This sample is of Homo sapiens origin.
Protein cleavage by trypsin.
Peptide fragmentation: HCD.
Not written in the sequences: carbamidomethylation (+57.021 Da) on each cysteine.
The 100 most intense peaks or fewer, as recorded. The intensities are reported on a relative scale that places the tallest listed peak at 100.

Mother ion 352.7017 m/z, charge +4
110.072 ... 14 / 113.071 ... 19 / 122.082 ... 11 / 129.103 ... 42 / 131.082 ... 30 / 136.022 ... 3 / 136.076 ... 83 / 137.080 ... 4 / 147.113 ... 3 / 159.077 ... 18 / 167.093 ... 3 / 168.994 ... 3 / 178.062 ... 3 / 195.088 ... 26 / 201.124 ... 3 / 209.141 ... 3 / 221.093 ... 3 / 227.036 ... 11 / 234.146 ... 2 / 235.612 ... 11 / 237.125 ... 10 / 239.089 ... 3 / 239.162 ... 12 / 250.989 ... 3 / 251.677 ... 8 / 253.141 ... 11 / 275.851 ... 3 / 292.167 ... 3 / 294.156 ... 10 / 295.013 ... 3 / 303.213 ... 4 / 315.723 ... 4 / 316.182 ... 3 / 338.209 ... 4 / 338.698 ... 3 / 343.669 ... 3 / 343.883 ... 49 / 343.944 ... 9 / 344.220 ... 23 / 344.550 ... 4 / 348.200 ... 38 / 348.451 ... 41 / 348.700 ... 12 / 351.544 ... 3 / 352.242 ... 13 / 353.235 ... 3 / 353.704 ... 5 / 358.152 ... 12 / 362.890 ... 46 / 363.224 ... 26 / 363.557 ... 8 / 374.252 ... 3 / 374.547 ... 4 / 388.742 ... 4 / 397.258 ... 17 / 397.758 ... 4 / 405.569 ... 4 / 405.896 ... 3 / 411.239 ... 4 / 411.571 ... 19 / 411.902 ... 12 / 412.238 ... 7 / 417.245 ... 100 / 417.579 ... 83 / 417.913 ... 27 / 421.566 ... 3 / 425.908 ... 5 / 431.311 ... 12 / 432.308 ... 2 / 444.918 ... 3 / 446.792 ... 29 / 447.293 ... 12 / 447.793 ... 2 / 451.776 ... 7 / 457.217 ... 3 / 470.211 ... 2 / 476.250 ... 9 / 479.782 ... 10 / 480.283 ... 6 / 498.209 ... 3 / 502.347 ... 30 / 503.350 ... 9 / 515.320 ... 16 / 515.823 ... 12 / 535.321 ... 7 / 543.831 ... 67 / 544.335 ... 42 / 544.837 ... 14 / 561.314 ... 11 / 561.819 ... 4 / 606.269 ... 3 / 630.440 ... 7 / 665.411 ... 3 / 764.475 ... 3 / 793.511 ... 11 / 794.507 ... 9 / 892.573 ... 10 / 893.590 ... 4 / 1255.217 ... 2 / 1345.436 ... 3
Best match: GTYGHVYKAKRK
Match confidence: 99%
PTMs: none; Molecular formula: C64H102N20O16; Explained intensity: 77%; Backbone bonds with an ion: 10 of 11; Taxon: Homo sapiens; Neutral mass: 1406.778 Da; Order taken from the database: G1-T2
Marked peaks: 417.245 y(10) 3+, 136.076 Y immonium, 417.579 y(10) 3+ 13C, 543.831 y(9) 2+, 343.883 y(8) 3+, 362.890 y(9) 3+, 544.335 y(9) 2+ 13C, 129.103 y(1)-H2O, 348.451 parent-H2O 4+ 13C, 348.200 parent-H2O 4+, 502.347 y(4), 131.082 a(2), 446.792 y(7) 2+, 417.913 y(10) 3+ 13C2, 363.224 y(9) 3+ 13C, 195.088 int. GH, 344.220 y(8) 3+ 13C, 159.077 b(2), 397.258 y(6) 2+, 515.320 y(8) 2+, 544.837 y(9) 2+ 13C2, 110.072 H immonium, 515.823 y(8) 2+ 13C, 358.152 int. YGH, 348.700 parent-H2O 4+ 13C2, 431.311 y(3), 447.293 y(7) 2+ 13C, 793.511 y(6), 294.156 int. GHV, 892.573 y(7), 503.350 y(4) 13C, 251.677 y(4) 2+, 363.557 y(9) 3+ 13C2, 630.440 y(5), 535.321 y(9)-NH3 2+, 315.723 y(5) 2+, 397.758 y(6) 2+ 13C, 137.080 Y immonium 13C, 303.213 y(2), 388.742 y(6)-NH3 2+, 147.113 y(1), 167.093 int. GH-CO, 498.209 b(5)-H2O, 457.217 int. YGHV, 221.093 int. YG, 292.167 int. YK, 447.793 y(7) 2+ 13C2